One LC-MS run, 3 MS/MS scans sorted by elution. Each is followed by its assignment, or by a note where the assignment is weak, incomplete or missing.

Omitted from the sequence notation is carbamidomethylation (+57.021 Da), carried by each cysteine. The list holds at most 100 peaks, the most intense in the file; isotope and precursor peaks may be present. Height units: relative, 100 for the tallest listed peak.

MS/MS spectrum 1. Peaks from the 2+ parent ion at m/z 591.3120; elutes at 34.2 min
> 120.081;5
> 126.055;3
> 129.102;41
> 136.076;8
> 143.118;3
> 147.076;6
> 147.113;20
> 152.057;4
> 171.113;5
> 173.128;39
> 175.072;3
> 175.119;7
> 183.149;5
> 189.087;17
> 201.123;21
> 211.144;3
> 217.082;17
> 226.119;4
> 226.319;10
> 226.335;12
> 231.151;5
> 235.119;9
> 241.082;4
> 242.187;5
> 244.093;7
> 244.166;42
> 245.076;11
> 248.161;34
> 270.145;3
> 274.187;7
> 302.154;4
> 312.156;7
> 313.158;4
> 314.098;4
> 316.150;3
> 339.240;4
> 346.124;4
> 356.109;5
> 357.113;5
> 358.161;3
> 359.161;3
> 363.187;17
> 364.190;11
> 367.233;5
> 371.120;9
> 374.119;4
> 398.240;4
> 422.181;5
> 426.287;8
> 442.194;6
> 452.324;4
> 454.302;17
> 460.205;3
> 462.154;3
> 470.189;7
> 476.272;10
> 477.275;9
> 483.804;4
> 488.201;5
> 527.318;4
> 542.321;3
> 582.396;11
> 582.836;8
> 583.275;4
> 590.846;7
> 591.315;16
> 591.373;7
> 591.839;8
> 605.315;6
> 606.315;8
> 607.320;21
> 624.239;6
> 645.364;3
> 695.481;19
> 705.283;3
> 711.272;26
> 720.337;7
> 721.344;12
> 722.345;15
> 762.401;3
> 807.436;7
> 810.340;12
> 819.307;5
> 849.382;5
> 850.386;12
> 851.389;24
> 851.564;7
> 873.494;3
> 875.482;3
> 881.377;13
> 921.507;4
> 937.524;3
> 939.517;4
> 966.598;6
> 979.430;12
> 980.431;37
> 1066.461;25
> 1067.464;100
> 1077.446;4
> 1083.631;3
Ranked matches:
#1 SSSLSIPHEPK (good)
Theoretical neutral mass: 1180.6088 Da
What each peak is: 244.166 is y2 | 129.102 is y1-H2O | 607.320 is y5 | 147.113 is y1 | 591.315 is precursor²⁺ | 244.093 is b3-H2O | 807.436 is y7 | 147.076 is a2 | 175.072 is b2
Likely also present: ISEEDELDTK (2+), giving 201.123 is b2 | 248.161 is y2 | 363.187 is y3 | 476.272 is y4 | 605.315 is y5 | 720.337 is y6 | 849.382 is y7

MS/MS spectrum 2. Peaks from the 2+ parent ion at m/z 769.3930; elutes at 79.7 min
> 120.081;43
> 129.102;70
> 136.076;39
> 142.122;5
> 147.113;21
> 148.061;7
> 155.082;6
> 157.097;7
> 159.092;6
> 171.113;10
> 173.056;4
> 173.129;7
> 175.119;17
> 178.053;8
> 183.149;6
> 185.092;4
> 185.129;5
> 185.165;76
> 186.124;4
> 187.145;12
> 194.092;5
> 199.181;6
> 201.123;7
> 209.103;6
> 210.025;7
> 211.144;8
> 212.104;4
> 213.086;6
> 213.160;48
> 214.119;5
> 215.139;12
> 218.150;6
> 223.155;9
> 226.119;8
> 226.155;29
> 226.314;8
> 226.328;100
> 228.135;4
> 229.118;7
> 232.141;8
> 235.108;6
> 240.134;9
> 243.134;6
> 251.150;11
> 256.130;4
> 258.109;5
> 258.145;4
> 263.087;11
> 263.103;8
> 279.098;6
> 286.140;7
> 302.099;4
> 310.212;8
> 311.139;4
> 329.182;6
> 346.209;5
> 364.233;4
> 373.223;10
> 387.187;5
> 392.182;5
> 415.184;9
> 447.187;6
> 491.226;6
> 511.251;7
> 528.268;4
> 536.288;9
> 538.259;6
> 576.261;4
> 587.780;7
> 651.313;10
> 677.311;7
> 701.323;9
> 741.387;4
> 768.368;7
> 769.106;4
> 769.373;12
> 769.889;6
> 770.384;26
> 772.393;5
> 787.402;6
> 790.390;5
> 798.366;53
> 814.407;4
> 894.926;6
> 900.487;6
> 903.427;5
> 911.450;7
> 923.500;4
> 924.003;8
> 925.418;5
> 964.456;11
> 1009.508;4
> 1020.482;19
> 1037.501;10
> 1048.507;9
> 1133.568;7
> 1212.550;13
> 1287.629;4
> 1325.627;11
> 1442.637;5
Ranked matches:
#1 VILGDELPKFYDE (firm)
Theoretical neutral mass: 1536.7712 Da
What each peak is: 185.165 is a2 | 798.366 is y6 | 213.160 is b2 | 120.081 is imm. F | 136.076 is imm. Y | 1212.550 is y10 | 263.087 is y2 | 1325.627 is y11 | 651.313 is int(PKFYD) | 373.223 is int(PKF) | 536.288 is int(PKFY) | 415.184 is int(LGDE) | 911.450 is y7 | 148.061 is y1 | 286.140 is int(LGD) | 302.099 is int(GDE)
Likely also present: KMDEYVASLHLPSFDAHLTELTDDQAK (4+), giving 147.113 is y1 | 218.150 is y2 | 346.209 is y3 | 576.261 is y5 | 677.311 is y6 | 790.390 is y7 | 1020.482 is y9 | 1037.501 is b9 | 1133.568 is y10

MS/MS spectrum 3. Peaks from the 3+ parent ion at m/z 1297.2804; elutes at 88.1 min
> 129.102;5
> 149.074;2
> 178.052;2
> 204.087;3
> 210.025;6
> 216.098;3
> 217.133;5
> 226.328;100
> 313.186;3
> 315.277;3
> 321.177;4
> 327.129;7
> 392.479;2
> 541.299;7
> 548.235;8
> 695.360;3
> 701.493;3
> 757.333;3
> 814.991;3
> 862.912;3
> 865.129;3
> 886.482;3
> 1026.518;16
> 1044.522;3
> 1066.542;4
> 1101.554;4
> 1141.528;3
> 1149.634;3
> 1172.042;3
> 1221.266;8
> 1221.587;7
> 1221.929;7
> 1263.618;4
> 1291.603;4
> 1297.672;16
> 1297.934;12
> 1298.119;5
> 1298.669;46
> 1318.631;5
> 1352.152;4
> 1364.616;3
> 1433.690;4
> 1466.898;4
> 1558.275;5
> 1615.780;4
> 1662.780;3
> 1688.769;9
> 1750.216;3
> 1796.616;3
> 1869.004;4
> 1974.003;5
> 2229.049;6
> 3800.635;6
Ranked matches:
#1 NDPFTSDPFTKNPSLPSKLDPFESSDPFSSSSISSK (tentative)
What each peak is: 1026.518 is y10 | 1688.769 is y16 | 548.235 is int(PFTSD) | 541.299 is int(PSKLD) | 327.129 is b3 | 2229.049 is y21 | 129.102 is y1-H2O | 1974.003 is b18 | 321.177 is y3 | 1101.554 is b20²⁺ | 1291.603 is precursor-NH3³⁺ | 1263.618 is y24²⁺ | 1141.528 is y11 | 695.360 is y7 | 313.186 is int(PSK) | 1364.616 is b12

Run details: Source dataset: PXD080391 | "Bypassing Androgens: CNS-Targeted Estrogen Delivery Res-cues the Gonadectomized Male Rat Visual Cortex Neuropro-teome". Material from Rattus norvegicus was analysed. Sample conditions: strain: Brown Norway; material: visual cortex. For digestion, trypsin was used. What were the spectra measured on? Orbitrap Exploris 480.